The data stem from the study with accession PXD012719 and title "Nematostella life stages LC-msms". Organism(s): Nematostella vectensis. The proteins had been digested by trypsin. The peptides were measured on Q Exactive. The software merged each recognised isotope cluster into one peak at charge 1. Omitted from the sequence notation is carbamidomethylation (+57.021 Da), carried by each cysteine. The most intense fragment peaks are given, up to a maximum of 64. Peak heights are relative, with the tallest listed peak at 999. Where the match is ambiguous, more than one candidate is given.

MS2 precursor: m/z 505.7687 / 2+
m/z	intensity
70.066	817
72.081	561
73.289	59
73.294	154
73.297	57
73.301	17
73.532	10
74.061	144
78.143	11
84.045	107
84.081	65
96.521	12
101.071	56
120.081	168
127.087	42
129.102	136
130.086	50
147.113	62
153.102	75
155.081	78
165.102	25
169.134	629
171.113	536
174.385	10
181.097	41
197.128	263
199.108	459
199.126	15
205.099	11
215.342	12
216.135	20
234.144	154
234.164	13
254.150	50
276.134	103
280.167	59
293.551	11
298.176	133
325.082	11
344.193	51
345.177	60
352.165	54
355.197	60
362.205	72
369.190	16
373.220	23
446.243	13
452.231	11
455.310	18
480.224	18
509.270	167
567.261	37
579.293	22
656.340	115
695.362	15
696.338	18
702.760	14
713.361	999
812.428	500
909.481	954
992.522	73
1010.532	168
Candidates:
1) TPVGFFQSK (prob. 99%)
Monoisotopic mass: 1009.5233 Da; Bonds covered: 8 of 8; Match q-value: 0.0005; Organism: Nematostella vectensis
Fragment annotation:
70.066	817	imm(P)
72.081	561	imm(V)
73.289	59	?
73.294	154	?
73.297	57	?
73.301	17	?
73.532	10	?
74.061	144	a1
78.143	11	?
84.045	107	imm(Q-NH3)
84.081	65	imm(K-NH3)
96.521	12	?
101.071	56	imm(Q)
120.081	168	imm(F)
127.087	42	?
129.102	136	y1-H2O
130.086	50	y1-NH3
147.113	62	y1
153.102	75	?
155.081	78	?
165.102	25	?
169.134	629	internal PV-CO
171.113	536	a2
174.385	10	?
181.097	41	b2-H2O
197.128	263	internal PV
199.108	459	b2
199.126	15	?
205.099	11	internal GF
215.342	12	?
216.135	20	y2-H2O
234.144	154	y2
234.164	13	?
254.150	50	internal PVG
276.134	103	internal FQ
280.167	59	b3-H2O
293.551	11	?
298.176	133	b3
325.082	11	?
344.193	51	y3-H2O
345.177	60	y3-NH3
352.165	54	internal GFF
355.197	60	b4
362.205	72	y3
369.190	16	?
373.220	23	?
446.243	13	y8-H2O++
452.231	11	?
455.310	18	?
480.224	18	internal GFFQ
509.270	167	y4
567.261	37	?
579.293	22	?
656.340	115	y5
695.362	15	?
696.338	18	y6-NH3
702.760	14	?
713.361	999	y6
812.428	500	y7
909.481	954	y8
992.522	73	?
1010.532	168	precursor